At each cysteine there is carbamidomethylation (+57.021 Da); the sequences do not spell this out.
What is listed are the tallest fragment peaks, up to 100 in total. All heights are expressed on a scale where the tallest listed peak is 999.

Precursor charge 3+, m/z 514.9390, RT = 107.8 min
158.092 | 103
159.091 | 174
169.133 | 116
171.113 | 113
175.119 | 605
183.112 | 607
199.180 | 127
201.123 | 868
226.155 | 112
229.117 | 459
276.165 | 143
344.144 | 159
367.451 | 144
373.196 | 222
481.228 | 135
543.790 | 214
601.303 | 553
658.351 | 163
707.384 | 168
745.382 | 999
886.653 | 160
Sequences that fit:
- EVLDIDLPKDETR, probability 0.99
Modified residues: none | Molecular formula: C66H111N17O25 | Calculated monoisotopic mass: 1541.7937 Da | Precursor error: +1.0 ppm
Peak labels:
- y1, 175.119
- y2, 276.165
- y6, 745.382
- y6++, 373.196
- y9++, 543.790
- y10++, 601.303
- y12++, 707.384
- b2, 229.117
- y1-NH3, 158.092
- a2, 201.123
- int(PK), 226.155
- int(DID), 344.144

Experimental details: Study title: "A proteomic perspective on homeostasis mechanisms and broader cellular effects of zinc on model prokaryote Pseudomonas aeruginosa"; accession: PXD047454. Sample organism: Pseudomonas aeruginosa PAO1. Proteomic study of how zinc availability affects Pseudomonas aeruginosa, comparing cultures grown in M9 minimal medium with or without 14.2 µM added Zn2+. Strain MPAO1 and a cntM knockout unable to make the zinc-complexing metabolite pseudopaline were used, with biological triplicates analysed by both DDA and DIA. The sample: material: cells; medium: M9 minimal medium; time: 16 h (mid-log phase). The protease used was trypsin. The mass spectrometer was Q Exactive.